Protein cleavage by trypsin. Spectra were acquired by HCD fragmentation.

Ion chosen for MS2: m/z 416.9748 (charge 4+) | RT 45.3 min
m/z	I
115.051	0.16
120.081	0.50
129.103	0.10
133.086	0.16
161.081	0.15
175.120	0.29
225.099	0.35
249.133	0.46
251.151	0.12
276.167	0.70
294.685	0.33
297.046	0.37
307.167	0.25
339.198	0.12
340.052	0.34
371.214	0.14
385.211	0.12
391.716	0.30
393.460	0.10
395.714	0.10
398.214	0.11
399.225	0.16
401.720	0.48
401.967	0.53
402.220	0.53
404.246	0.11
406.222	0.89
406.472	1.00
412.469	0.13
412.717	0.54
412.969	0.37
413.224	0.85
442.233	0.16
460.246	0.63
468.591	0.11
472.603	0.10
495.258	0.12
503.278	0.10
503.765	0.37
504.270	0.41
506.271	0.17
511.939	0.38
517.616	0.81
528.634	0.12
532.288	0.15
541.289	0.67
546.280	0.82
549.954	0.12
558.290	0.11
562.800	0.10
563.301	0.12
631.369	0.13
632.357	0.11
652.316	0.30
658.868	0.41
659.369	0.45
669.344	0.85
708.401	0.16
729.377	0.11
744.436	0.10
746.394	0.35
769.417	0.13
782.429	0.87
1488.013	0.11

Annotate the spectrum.
782.43 is y6, 669.34 is y5, 413.22 is y3, 546.28 is b4, 517.62 is y12^3+, 276.17 is y2, 541.29 is y4, 460.25 is y7^2+, 412.72 is precursor-17^4+, 120.08 is immonium F, 659.37 is b5, 504.27 is y8^2+ M+1, 412.97 is precursor-17^4+ M+1, 503.77 is y8^2+, 746.39 is b6, 225.10 is int(SH), 652.32 is y5-17, 391.72 is y6^2+, 175.12 is y1, 307.17 is y7^3+, 115.05 is b1, 442.23 is b7^2+, 412.47 is precursor-18^4+, 631.37 is a5, 251.15 is int(HL), 563.30 is b9^2+ M+1, 495.26 is y8-17^2+, 729.38 is b6-17, 468.59 is y11^3+, 562.80 is b9^2+

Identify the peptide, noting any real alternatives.
[Carbamyl]-AFRQLSHLQQHTR 0.99

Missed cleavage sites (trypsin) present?
The count is 1, after R3.